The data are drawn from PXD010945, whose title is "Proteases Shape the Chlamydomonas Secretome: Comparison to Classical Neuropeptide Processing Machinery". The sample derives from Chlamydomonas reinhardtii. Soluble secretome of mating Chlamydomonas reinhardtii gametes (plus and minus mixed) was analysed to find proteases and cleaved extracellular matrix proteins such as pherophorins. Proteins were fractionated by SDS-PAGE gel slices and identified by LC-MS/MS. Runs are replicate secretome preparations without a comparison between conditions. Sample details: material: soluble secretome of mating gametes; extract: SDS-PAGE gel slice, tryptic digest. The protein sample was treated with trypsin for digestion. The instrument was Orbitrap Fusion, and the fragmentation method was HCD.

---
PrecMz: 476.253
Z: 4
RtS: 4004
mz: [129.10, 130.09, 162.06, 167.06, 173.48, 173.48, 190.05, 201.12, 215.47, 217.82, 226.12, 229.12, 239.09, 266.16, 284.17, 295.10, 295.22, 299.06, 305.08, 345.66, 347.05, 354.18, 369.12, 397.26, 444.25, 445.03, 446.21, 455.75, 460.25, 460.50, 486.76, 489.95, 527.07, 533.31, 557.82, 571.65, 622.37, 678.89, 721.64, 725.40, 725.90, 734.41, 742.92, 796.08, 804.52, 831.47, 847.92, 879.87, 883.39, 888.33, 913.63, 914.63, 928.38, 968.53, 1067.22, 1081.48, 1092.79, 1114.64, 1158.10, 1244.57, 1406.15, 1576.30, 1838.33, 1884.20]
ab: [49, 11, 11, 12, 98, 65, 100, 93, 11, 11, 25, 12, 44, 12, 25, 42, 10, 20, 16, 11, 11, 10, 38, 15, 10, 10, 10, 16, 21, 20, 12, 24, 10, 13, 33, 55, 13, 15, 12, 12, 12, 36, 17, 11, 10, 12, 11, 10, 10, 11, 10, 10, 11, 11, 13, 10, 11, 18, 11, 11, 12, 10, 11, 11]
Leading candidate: [Acetyl]-M[Oxidation]DLQNKPQILEHLHK, probability 0.99
Modifications: acetylation on the N-terminus and oxidation on M1 | Molecular formula: C83H136N24O25S | Calculated monoisotopic mass: 1900.9829 Da | Bond coverage: 7 of 14 | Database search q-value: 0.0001 | Protein's organism: Chlamydomonas reinhardtii | Precursor neutral mass: 1900.983 Da | Residues the ladder does not order: N5-K6, P7-H12, H14-K15
Labelled peaks: [(129.10, "y1-H2O+"), (130.09, "y1-NH3+"), (162.06, "a1+"), (190.05, "b1+"), (266.16, "y2-H2O+"), (284.17, "y2+"), (305.08, "b2+"), (397.26, "y3+"), (460.25, "parent-CH4SO++++"), (460.50, "parent-CH4SO++++ M+1"), (533.31, "y13+++"), (557.82, "y9++"), (571.65, "y14+++"), (678.89, "y11++"), (734.41, "y12-NH3++"), (742.92, "y12++"), (1114.64, "y9+")]